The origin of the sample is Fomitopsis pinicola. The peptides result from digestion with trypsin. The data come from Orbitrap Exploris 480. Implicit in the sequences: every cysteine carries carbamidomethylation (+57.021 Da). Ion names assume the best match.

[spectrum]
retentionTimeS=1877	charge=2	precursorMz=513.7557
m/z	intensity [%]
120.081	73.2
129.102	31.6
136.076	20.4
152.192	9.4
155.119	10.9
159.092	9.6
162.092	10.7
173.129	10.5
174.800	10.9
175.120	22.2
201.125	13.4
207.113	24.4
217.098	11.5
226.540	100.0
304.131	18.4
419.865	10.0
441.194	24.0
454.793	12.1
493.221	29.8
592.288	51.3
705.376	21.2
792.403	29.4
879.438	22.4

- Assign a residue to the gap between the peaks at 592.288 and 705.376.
  Observed 113.088, residue mass 113.084, matched to leucine or isoleucine (L/I).

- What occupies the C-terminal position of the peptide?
  Arginine, written R.

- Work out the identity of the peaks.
  175.120: y1
493.221: y4
592.288: y5
705.376: y6
792.403: y7
879.438: y8
217.098: b2-H2O
304.131: b3-H2O
207.113: a2
173.129: int SI-CO
201.125: int SI
120.081: imm(F)

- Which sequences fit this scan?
  1. FSSIVGCTR (near certain, 99%)

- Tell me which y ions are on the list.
  y1, y4, y5, y6, y7 and y8.

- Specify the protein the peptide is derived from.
  Glycoside hydrolase family 88 protein (FOMPIDRAFT_100560, S8E1D1, Fomitopsis schrenkii), residues 157 to 165.